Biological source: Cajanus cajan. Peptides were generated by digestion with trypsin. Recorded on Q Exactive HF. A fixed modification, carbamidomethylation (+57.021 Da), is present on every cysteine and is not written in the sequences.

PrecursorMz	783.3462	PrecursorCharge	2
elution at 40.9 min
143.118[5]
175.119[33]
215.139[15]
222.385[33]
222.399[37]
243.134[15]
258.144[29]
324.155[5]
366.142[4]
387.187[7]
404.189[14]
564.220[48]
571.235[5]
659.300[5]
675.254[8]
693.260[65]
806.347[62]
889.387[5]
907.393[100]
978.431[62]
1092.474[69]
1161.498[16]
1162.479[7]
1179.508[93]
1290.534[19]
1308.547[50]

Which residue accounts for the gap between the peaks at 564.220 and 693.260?
Difference 129.040, in line with glutamate (E) (residue mass 129.043).

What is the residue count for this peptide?
The peptide is 15 residues long.

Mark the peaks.
y1 +R = 175.12 | y4 +GGD = 404.19 | y5 +C = 564.22 | y6 +E = 693.26 | y7 +L = 806.35 | y8 +T = 907.39 | y9 +A = 978.43 | y10 +N = 1092.47 | y11 +S = 1179.51 | y12 +E = 1308.55 | b3 +SGI = 258.14 | b4 +E = 387.19 | b7 +SNA = 659.30 | y6-H2O = 675.25 | y8-H2O = 889.39 | y11-H2O = 1161.50 | y11-NH3 = 1162.48 | y12-H2O = 1290.53 | b6-NH3 = 571.24 | internal TL = 215.14 | internal IE = 243.13

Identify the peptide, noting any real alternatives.
1. SGIESNATLECGGDR 99%

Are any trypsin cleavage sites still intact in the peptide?
Missed sites: 0.

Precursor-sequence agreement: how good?
Theory gives m/z 783.3467; the error is then -0.6 ppm.

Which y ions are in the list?
y1, y4, y5, y6, y7, y8, y9, y10, y11 and y12.